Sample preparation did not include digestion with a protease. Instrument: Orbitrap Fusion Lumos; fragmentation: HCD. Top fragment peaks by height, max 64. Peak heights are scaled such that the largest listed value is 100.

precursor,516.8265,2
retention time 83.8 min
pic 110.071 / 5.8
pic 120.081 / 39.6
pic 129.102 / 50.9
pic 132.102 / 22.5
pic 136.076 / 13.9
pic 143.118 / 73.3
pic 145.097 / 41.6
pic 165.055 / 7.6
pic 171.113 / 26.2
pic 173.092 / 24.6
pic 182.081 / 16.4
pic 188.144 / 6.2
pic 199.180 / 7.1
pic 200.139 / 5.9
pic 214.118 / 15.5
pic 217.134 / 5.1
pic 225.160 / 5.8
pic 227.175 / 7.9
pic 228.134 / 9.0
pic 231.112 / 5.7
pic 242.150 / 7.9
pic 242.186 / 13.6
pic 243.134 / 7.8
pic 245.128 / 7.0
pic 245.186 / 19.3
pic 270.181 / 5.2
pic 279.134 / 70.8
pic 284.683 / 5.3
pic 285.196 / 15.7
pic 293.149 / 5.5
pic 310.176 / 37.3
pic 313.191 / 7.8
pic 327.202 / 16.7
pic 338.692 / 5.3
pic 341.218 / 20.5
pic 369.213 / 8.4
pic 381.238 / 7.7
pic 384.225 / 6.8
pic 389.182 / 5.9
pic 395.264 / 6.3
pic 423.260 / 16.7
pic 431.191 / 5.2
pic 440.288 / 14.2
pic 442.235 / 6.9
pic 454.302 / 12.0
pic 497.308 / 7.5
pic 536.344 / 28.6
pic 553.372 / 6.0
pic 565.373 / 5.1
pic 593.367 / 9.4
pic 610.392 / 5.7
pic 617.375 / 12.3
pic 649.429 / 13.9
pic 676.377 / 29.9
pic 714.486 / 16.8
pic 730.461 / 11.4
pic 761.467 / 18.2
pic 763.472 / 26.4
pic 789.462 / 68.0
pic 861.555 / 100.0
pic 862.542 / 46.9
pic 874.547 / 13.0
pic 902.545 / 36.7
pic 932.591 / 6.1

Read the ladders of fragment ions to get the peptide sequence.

At charge 2+, a precursor m/z of 516.8265 gives a neutral mass of 1031.638 Da.

From the C-terminus, the y series, with water plus one proton (19.018) as its origin:
y1 182.081: +163.063 = Y
y2 310.176: +128.095 = K
y3 423.260: +113.084 = L/I
y4 536.344: +113.084 = L/I
y5 649.429: +113.085 = L/I
y6 763.472: +114.043 = N
y7 862.542: +99.070 = V
From the last y ion to the intact peptide (MH+): 170.10 = a gap that could be A + V, or G + L/I

b series, N-terminal residue first, counted from a proton (1.007):
b2 171.113: +170.106 = a gap that could be A + V, or G + L/I
b3 270.181: +99.068 = V
b4 384.225: +114.044 = N
b5 497.308: +113.083 = L/I
b6 610.392: +113.084 = L/I
Delta mass, final b ion to full peptide (MH+ minus water): 404.24 = a gap that this step does not resolve

These singly charged ions give only part of the sequence: (170.106 Da)VNLLLKY. L is written for L/I.

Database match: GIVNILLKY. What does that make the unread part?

170.106: GI, 170.106 by calculation
Calculated mass 1031.638 Da; observed 1031.638 Da.

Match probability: 99%
Explained peaks: 182.081 (y1); 310.176 (y2); 423.260 (y3); 536.344 (y4); 649.429 (y5); 763.472 (y6); 862.542 (y7); 171.113 (b2); 270.181 (b3); 384.225 (b4); 497.308 (b5); 610.392 (b6); 293.149 (y2-NH3); 593.367 (b6-NH3); 143.118 (a2); 242.186 (a3); 327.202 (int. IVN); 341.218 (int. NIL); 440.288 (int. IVNI); 454.302 (int. NILL); 136.076 (imm Y)
Likely co-fragmented peptide: TAFSRLILI (2+, m/z 517.32): 132.102 (y1); 173.092 (b2); 245.186 (y2); 676.377 (b6); 714.486 (y6); 789.462 (b7); 861.555 (y7); 902.545 (b8); 932.591 (y8)